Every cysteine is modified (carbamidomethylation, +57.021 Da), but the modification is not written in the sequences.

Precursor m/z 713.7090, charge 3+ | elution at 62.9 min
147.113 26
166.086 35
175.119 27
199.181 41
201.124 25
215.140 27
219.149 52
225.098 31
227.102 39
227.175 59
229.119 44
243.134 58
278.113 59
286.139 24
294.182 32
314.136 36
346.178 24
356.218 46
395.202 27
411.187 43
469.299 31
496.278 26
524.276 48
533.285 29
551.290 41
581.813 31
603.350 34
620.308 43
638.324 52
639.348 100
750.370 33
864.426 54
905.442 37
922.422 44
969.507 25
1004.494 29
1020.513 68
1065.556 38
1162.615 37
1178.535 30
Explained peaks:
ion	m/z
y1	147.113
y2	294.182
y5	639.348
y9	1065.556
y9^2+	533.285
y10	1162.615
y10^2+	581.813
b2	225.098
b4	395.202
b6	551.290
b7	638.324
b9	864.426
y9-H2O^2+	524.276
b7-H2O	620.308
internal SPE	314.136
internal PFT	346.178
internal PPSE	411.187
Candidate peptides:
* HSAVGVSPELPPSEIPFTFK (confidence 99%)
Mods: none
Chemical formula: C100H151N23O29
Precursor error: +0.2 ppm
Bonds covered: 10 of 19
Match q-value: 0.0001
Protein: Meiotically up-regulated gene 70 protein (MMYC01_205395, A0A175W073)
Location: 450-469
Species: Madurella mycetomatis
Observed mass: 2138.105 Da

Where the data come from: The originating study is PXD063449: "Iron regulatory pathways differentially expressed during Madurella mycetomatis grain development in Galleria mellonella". The sample material stems from Madurella mycetomatis. Sample details: strain: MM55; material: mycelia; treatment: iron limitation; time: 7 days; medium: iron-deplete yeast nitrogen base with glucose and glutamine, pH 6.5; extract: SDS lysate, FASP tryptic digest. Protease for the digest: trypsin. Data were collected with HCD fragmentation on Q Exactive.